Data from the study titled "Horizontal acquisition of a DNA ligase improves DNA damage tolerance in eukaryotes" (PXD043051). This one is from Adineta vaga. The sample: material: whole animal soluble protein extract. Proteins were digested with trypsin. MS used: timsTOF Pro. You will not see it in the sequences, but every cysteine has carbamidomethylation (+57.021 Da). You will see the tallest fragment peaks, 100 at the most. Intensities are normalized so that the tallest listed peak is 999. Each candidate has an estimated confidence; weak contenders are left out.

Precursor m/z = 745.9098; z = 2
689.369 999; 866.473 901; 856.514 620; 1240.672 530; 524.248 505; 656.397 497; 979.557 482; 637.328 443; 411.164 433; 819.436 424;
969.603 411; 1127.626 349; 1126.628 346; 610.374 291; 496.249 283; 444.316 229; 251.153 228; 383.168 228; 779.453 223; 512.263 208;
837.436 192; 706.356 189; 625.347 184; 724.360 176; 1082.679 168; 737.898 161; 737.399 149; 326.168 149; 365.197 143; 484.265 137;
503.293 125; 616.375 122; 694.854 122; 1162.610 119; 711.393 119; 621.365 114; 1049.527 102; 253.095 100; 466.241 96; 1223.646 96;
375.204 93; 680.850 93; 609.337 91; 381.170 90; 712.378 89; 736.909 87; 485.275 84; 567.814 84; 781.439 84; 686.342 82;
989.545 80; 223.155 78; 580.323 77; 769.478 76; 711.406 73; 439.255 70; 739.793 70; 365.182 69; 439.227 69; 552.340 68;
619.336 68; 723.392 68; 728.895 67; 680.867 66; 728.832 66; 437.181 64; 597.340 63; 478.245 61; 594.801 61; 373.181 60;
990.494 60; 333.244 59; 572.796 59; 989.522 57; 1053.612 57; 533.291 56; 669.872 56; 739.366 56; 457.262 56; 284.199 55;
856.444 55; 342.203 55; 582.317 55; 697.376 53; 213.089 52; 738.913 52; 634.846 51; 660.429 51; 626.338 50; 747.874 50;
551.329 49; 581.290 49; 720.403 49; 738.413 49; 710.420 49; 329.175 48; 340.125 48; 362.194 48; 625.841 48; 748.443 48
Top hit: IHNFLSYLIQSR
Estimated confidence: 0.99
PTMs: none
Mass error: +0.6 ppm
Intensity explained: 39%
Cleavages seen: 8 of 11
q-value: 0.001
Observed mass: 1489.805 Da
Residues whose order the peaks leave open: I9-R12
Fragment matches: 223.155 = a2; 251.153 = b2; 365.197 = b3; 373.181 = y3-NH3; 375.204 = int. NFL; 484.265 = a4; 503.293 = y4; 512.263 = b4; 616.375 = y5; 625.347 = b5; 680.850 = y11-NH3++; 689.369 = y11++; 712.378 = b6; 736.909 = p-H2O++; 737.399 = p-NH3++; 737.898 = p-NH3++ isotope; 779.453 = y6; 866.473 = y7; 979.557 = y8; 1126.628 = y9; 1127.626 = y9 isotope; 1223.646 = y10-NH3; 1240.672 = y10